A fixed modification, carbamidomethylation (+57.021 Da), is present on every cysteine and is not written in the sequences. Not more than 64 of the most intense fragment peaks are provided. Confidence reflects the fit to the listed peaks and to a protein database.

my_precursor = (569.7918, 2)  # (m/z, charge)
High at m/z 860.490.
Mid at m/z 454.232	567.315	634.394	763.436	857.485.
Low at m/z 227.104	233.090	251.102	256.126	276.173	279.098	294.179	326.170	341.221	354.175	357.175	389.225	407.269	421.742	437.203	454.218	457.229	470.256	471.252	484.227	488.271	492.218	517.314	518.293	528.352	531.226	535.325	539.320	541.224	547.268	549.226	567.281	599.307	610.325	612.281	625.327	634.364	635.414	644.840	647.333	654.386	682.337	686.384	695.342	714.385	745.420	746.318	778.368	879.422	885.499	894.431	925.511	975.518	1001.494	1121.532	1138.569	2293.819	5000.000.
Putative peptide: YDPEVQLFK 99%
Modified residues: none
Formula: C54H79N11O16
Calculated monoisotopic mass: 1137.5706 Da
Precursor mass error: -1.4 ppm
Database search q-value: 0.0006
Order not shown by the fragments: F8-K9
Peak identities:
ion	m/z
y2	294.179
y3	407.269
y4	535.325
y5	634.394
y6	763.436
y7	860.490
y8	975.518
b2	279.098
y2-H2O	276.173
y4-H2O	517.314
y4-NH3	518.293
y6-H2O	745.420
y7-H2O 2+	421.742
a2	251.102
int. PE	227.104
int. PEV	326.170
int. VQL	341.221
int. EVQ	357.175
int. PEVQ	454.232
int. PEVQL	567.315
int. PEVQLF	714.385

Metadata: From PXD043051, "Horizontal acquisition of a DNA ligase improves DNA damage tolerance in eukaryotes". The sample analysed here came from Adineta vaga. Conditions of this sample: material: whole animal soluble protein extract. The digesting enzyme was trypsin. The data come from timsTOF Pro.